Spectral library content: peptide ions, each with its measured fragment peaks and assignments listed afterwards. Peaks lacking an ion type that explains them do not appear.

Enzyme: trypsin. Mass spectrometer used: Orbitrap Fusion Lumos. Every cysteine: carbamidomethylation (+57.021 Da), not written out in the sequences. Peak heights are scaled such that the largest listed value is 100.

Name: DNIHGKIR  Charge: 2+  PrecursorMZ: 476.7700
110.071   23 immonium H
175.119   4 y1
202.082   8 a2
213.051   3 b2-NH3
230.077   33 b2
251.150   4 internal-IH
343.161   6 b3
456.293   3 y4-NH3
473.319   47 y4
480.220   2 b4
593.357   5 y5-NH3
610.377   100 y5
723.460   30 y6
952.533   29 parent
Confidence in the match: very strong

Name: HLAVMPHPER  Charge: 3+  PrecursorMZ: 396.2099
104.053   16 immonium M
110.071   100 immonium H
143.118   9 internal-AV-CO
157.133   5 internal-LA-CO
158.092   3 y1-NH3
171.113   8 internal-AV
175.119   34 y1
185.128   12 internal-LA
199.107   3 internal-PE-CO
207.124   11 internal-PH-CO
223.155   27 a2
227.103   6 internal-PE
235.118   17 internal-PH
251.150   29 b2
284.196   6 internal-LAV
287.134   3 y2-NH3
304.174   12 b3-H2O
322.186   16 b3
384.186   15 y3-NH3
393.260   4 a4
401.213   95 y3
421.255   37 b4
524.302   4 a5
538.273   31 y4
552.296   24 b5
635.325   79 y5
766.364   14 y6
865.437   4 y7
Confidence in the match: very strong